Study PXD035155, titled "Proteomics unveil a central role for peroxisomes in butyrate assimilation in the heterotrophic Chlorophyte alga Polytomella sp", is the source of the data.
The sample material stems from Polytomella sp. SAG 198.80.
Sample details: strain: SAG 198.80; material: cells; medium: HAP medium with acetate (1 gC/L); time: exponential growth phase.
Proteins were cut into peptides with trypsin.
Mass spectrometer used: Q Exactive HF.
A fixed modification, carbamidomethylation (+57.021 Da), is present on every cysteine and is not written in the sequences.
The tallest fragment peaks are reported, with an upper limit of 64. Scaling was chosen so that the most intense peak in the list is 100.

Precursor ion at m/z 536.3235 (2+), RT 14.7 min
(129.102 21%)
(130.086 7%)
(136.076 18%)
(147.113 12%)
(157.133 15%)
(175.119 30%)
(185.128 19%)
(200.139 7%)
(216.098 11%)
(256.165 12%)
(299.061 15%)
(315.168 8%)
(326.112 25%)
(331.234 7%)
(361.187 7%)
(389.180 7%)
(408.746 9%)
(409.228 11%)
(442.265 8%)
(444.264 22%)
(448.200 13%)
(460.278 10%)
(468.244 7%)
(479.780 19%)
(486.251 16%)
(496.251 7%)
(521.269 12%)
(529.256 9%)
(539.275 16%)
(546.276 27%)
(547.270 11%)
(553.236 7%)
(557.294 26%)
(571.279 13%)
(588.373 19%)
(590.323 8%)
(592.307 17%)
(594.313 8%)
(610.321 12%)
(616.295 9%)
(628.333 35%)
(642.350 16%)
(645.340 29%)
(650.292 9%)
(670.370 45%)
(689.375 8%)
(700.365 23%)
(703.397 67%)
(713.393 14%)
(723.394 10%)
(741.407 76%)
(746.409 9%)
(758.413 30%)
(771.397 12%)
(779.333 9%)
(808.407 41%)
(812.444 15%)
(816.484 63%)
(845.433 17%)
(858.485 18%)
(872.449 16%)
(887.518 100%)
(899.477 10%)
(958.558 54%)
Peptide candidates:
1) LAALDKELAK (99%)
Mods: none; Molecular formula: C48H86N12O15; Bonds covered: 8 of 9; Observed mass: 1070.632 Da; Order taken from the database: L8-A9
Peak labels: 129.102: y1-H2O+; 130.086: y1-NH3+; 147.113: y1+; 157.133: a2+; 185.128: b2+; 200.139: y2-H2O+; 256.165: b3+; 331.234: y3+; 408.746: y7++; 442.265: y4-H2O+; 444.264: y8++; 460.278: y4+; 479.780: y9++; 588.373: y5+; 703.397: y6+; 723.394: b7-H2O+; 741.407: b7+; 816.484: y7+; 887.518: y8+; 958.558: y9+